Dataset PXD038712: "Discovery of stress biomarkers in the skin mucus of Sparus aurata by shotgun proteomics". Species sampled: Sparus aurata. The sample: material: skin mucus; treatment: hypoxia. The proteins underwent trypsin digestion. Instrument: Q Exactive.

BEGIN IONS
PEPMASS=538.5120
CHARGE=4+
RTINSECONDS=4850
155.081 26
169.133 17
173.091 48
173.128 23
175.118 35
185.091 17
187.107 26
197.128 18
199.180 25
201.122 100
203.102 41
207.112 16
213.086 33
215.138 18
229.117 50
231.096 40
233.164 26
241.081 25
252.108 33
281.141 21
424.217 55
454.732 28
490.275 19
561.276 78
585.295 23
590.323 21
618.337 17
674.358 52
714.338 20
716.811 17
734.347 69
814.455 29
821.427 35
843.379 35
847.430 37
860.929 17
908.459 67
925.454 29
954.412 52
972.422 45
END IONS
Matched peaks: {"155.081": "b2-H2O", "173.091": "b2", "281.141": "y4²⁺", "424.217": "y3", "454.732": "y7²⁺", "561.276": "y4", "674.358": "y5", "821.427": "y6", "860.929": "y14²⁺", "908.459": "y7", "925.454": "y15²⁺"}
Top candidate: ATEEELRAEDVSFLHNYK, probability 90%
Modified residues: none
Calculated monoisotopic mass: 2150.0280 Da
Mass error: -4.2 ppm
Intensity explained: 33%
Cleavages seen: 8 of 17
Measured neutral mass: 2150.019 Da
Order taken from the database: A1-T2, E5-V11, N16-K18